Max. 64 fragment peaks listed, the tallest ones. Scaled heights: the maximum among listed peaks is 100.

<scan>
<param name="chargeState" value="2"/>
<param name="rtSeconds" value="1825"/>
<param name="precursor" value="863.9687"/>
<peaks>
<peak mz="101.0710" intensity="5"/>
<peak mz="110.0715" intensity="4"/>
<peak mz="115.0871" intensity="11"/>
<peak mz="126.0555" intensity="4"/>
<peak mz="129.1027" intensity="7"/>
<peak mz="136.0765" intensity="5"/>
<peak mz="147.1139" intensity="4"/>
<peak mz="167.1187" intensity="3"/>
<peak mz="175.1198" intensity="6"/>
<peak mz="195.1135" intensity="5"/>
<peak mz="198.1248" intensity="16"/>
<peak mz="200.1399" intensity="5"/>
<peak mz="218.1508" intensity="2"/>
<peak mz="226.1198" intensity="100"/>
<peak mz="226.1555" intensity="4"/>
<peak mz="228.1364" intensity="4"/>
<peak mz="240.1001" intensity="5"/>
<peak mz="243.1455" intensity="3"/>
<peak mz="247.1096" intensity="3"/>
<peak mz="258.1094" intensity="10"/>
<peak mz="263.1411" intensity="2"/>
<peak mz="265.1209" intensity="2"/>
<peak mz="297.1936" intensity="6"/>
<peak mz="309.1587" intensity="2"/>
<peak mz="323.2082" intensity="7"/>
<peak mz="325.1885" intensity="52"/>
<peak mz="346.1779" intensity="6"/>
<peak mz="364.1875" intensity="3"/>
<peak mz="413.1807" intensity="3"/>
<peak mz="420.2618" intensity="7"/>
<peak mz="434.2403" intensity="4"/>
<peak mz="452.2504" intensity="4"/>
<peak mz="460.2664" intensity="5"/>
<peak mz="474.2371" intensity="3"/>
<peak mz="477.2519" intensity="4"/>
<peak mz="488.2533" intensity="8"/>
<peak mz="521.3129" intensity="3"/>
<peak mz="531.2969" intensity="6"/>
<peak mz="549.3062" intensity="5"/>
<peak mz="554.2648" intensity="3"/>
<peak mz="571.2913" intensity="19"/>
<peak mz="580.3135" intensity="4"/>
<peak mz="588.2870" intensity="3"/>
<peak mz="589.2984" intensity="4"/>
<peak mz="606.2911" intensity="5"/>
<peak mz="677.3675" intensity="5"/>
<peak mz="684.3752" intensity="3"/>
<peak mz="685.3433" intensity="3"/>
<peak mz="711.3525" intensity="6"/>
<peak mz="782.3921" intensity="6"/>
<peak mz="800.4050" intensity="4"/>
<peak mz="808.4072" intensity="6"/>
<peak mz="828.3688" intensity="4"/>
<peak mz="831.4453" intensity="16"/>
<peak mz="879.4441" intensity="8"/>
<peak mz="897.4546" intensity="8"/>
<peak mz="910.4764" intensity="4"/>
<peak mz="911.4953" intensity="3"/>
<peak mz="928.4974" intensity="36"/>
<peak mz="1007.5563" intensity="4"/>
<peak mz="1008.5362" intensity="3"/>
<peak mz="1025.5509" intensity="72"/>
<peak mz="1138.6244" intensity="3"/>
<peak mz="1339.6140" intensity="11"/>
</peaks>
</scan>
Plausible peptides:
#1 PQVYTIPPPKEQMAK - 0.99
PTMs: none
Calculated mass: 1725.9124 Da
Precursor error: +6.1 ppm
Matched intensity: 79%
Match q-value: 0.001
Order taken from the database: P1-Q2, P9-K10, Q12-M13
Fragment annotation: {"101.0710": "imm. Q", "129.1027": "y(1)-H2O", "136.0765": "imm. Y", "147.1139": "y(1)", "167.1187": "int(PP-CO)", "195.1135": "int(PP)", "198.1248": "a(2)", "200.1399": "y(2)-H2O", "218.1508": "y(2)", "226.1198": "b(2)", "226.1555": "int(PK)", "228.1364": "int(QV)", "240.1001": "int(EQ-H2O)", "247.1096": "int(YT-H2O)", "258.1094": "int(EQ)", "263.1411": "int(VY)", "265.1209": "int(YT)", "297.1936": "a(3)", "323.2082": "int(PPK)", "325.1885": "b(3)", "346.1779": "int(VYT-H2O)", "364.1875": "int(VYT)", "420.2618": "int(PPPK)", "452.2504": "int(PPKE)", "477.2519": "y(4)", "488.2533": "b(4)", "549.3062": "int(PPPKE)", "571.2913": "b(5)-H2O", "580.3135": "int(PPKEQ)", "588.2870": "y(5)-H2O", "589.2984": "b(5)", "606.2911": "y(5)", "677.3675": "int(PPPKEQ)", "684.3752": "b(6)-H2O", "711.3525": "int(PPKEQM)", "831.4453": "y(7)", "928.4974": "y(8)", "1025.5509": "y(9)"}

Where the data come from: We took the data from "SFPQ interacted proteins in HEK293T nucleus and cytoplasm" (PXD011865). The sample was prepared from Homo sapiens. Sample details: strain: HEK293T; material: cytoplasmic fraction; extract: anti-SFPQ immunoprecipitation. Proteins were digested with trypsin. How were the spectra acquired? On LTQ Orbitrap Elite, using HCD.